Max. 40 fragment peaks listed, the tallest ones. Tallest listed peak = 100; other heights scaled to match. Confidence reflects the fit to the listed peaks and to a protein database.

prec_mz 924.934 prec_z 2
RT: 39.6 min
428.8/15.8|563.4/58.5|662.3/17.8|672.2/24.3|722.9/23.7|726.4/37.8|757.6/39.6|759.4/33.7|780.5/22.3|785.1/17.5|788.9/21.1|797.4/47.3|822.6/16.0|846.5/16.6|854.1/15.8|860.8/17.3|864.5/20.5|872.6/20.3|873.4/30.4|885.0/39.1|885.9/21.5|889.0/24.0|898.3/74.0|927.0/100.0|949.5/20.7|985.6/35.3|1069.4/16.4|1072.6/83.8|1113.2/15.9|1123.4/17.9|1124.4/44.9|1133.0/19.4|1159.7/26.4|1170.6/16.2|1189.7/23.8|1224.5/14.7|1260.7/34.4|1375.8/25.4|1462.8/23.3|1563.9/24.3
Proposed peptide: ATLTSDTSSSTAYM(+15.99)QLR - confident, 99%
Mods: oxidation on M14; Elemental formula: C75H125N21O31S; Monoisotopic mass: 1847.8571 Da; Intensity explained: 42%; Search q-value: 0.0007; Protein match: Igh protein (Igh, Q569W9); Location: 87-103; Organism: Mus musculus
Assignments: {"y9": 1072.6, "y4": 563.4, "y6": 797.4, "y5": 726.4, "y8": 985.6, "y11": 1260.7, "b8-H2O": 759.4, "y10": 1159.7, "y12": 1375.8, "y14": 1563.9, "y13": 1462.8, "y6-NH3": 780.5, "b9": 864.5, "a7": 662.3, "b9-H2O": 846.5}

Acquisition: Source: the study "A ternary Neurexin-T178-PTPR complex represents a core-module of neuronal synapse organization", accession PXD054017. The study covers Mus musculus and Rattus norvegicus. Experimental condition: material: brain membrane fraction; genotype: HA-NLGN1 knock-in; treatment: affinity purification with anti-HA-NLGN1; method: Orbitrap Elite, CID top10. The enzyme used for digestion was trypsin. The method of fragmentation was CID. The fragment scans are low resolution (about ±0.5 m/z).